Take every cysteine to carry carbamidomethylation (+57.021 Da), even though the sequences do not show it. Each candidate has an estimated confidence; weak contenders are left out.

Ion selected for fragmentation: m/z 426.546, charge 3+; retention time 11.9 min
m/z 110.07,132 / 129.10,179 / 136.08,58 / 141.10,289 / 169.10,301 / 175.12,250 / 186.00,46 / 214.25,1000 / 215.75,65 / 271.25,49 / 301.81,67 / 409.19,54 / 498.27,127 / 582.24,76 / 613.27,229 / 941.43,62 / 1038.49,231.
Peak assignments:
- y1 +R, 175.12
- y5, 613.27
- y8 +SQL, 941.43
- y9 +P, 1038.49
- b2 +AP, 169.10
- y3-H2O, 409.19
- a2, 141.10
- immonium H, 110.07
Match: APAPSQLGEHDR, 90%
Modifications: none
Cleavages seen: 5 of 11
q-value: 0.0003
Taxon: Bos taurus
Observed mass: 1276.616 Da
Order not shown by the fragments: A1-P2, S5-L7, G8-D11

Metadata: The material is from Bos taurus. Sample details: material: primary hepatocytes; treatment: BCAA supplementation (33% extra valine, leucine, isoleucine); medium: serum-free medium mimicking early postpartum plasma with 1 mM fatty acids; time: 72 h. The protease used was trypsin. The spectra were recorded on Q Exactive.